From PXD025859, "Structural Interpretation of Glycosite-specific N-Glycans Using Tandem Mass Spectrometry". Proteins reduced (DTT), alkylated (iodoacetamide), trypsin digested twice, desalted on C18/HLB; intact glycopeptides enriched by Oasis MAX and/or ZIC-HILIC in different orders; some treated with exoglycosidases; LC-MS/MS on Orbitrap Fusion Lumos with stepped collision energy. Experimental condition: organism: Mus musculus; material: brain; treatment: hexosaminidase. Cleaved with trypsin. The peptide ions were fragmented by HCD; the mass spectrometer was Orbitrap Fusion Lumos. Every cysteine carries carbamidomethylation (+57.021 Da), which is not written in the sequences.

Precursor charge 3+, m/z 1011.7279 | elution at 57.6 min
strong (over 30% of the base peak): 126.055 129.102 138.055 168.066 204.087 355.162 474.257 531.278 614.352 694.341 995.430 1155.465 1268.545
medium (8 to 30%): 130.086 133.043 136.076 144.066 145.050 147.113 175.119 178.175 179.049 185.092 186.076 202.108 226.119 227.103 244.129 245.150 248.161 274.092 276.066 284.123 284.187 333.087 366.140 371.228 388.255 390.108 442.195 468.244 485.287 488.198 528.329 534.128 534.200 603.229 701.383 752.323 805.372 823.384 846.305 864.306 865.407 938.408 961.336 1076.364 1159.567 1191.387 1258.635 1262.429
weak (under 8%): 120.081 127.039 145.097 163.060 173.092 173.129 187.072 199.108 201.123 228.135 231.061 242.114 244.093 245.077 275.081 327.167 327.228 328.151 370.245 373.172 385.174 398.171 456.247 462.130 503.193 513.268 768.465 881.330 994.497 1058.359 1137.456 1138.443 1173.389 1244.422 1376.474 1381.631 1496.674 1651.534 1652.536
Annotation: y1-H2O = 129.10, y1-NH3 = 130.09, immonium C(cam) = 133.04, immonium Y = 136.08, y1 = 147.11, int GE = 187.07, b2-H2O = 226.12, b2-NH3 = 227.10, int DD = 231.06, int GGE = 244.09, b2 = 244.13, int ED = 245.08, y2 = 248.16, int NC = 275.08, int CN(+0.98) = 276.07, int GPE = 284.12, int PET = 328.15, int CGD = 333.09, b3-H2O = 355.16, b3 = 373.17, int GPET = 385.17, int NCN(+0.98) = 390.11, y4-H2O = 456.25, int CGDE = 462.13, y4 = 474.26, b4 = 488.20, int NCN(+0.98)L = 503.19, y5-H2O = 513.27, y5 = 531.28, b5 = 603.23, y6 = 694.34, y7-H2O = 805.37, y7 = 823.38, b8 = 846.31, y8 = 938.41, b9 = 961.34, y9 = 995.43, b10-H2O = 1058.36, b10 = 1076.36, y10-H2O = 1137.46, y10-NH3 = 1138.44, y10 = 1155.47, b11-H2O = 1173.39, b11 = 1191.39, b12-H2O = 1244.42, b12 = 1262.43, y11 = 1268.55, b13 = 1376.47, y12 = 1381.63, y13 = 1496.67, b15 = 1651.53, b15 isotope = 1652.54
Proposed peptide: DKEDDGGEDDDANCN(+0.98)LICGDEYGPETK isolated at M+1 (very likely)
Modified residues: deamidation on N15
Elemental formula: C119H178N32O57S2
Calculated mass: 3031.1455 Da
Intensity explained: 53%
Backbone bonds with an ion: 22 of 26
From protein: ATP-dependent RNA helicase A (Dhx9, O70133)
Residues: 597-623
Neutral mass: 3032.162 Da (M+1 peak)
Order taken from the database: D1-K2, G6-E8, P24-E25